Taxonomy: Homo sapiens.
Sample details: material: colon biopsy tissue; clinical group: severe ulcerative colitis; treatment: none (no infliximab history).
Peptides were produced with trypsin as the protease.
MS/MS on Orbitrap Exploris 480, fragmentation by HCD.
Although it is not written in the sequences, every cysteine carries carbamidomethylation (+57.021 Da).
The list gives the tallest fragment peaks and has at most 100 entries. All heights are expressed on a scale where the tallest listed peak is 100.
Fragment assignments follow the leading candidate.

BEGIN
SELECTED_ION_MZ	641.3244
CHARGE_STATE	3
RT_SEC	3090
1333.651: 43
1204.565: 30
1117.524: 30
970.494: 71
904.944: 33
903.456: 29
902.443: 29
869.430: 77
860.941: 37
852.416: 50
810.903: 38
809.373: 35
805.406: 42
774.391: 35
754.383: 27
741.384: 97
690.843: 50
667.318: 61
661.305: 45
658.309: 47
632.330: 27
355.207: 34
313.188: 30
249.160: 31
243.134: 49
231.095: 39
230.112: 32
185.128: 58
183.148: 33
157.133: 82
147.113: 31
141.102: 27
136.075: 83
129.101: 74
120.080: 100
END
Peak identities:
- 147.113: y1+ +K
- 355.207: y3+ +AH
- 741.384: y7+
- 970.494: y9+ +TQ
- 1333.651: y12+ +ESF
- 667.318: y12++
- 869.430: y15++ +QYI
- 904.944: y16++ +A
- 185.128: b2+ +LA
- 313.188: b3+ +Q
- 805.406: b7+
- 129.101: y1-H2O+
- 852.416: y8-NH3+
- 658.309: y12-H2O++
- 157.133: a2+
- 230.112: int. TQ
- 243.134: int. IE
- 120.080: Imm-F
- 136.075: Imm-Y
Proposed peptides:
1. LAQYIESFTQGSIEAHK - confident
Formula: C86H132N22O28
Matched intensity: 67%
Bonds covered: 9 of 16
Source protein: Dipeptidyl peptidase 3 (DPP3, Q9NY33)
Location: 278-294
Order taken from the database: Y4-I5, E6-S7, T9-Q10, G11-E14, A15-H16